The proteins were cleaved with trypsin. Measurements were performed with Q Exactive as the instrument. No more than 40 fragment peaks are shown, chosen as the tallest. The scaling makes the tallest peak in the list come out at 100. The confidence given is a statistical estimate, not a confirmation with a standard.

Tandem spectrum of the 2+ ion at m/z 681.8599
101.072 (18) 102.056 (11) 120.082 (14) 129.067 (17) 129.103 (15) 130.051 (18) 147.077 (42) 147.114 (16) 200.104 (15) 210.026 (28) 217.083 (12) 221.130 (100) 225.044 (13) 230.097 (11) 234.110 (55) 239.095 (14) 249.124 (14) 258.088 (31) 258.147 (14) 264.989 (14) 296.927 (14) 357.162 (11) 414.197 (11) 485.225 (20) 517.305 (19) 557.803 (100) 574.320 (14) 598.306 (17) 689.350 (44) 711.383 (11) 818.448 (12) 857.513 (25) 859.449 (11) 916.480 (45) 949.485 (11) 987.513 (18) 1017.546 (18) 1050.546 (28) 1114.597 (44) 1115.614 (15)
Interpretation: TFPC(+57.02)VQILEQK
Posterior probability: 0.99
Competing matches: -
PTMs: carbamidomethylation on C4; Explained intensity: 45%; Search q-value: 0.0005
Ions assigned:
101.072 (18)(immonium Q) 102.056 (11)(immonium E) 120.082 (14)(immonium F) 129.067 (17)(?) 129.103 (15)(y1-H2O) 130.051 (18)(?) 147.077 (42)(?) 147.114 (16)(y1) 200.104 (15)(?) 210.026 (28)(?) 217.083 (12)(?) 221.130 (100)(a2) 225.044 (13)(?) 230.097 (11)(?) 234.110 (55)(?) 239.095 (14)(?) 249.124 (14)(b2) 258.088 (31)(?) 258.147 (14)(y2-NH3) 264.989 (14)(?) 296.927 (14)(?) 357.162 (11)(internal-PC(+57.02)V) 414.197 (11)(?) 485.225 (20)(?) 517.305 (19)(y4) 557.803 (100)(y9++) 574.320 (14)(?) 598.306 (17)(internal-PC(+57.02)VQI) 689.350 (44)(?) 711.383 (11)(?) 818.448 (12)(?) 857.513 (25)(y7) 859.449 (11)(?) 916.480 (45)(?) 949.485 (11)(?) 987.513 (18)(?) 1017.546 (18)(y8) 1050.546 (28)(?) 1114.597 (44)(y9) 1115.614 (15)(?)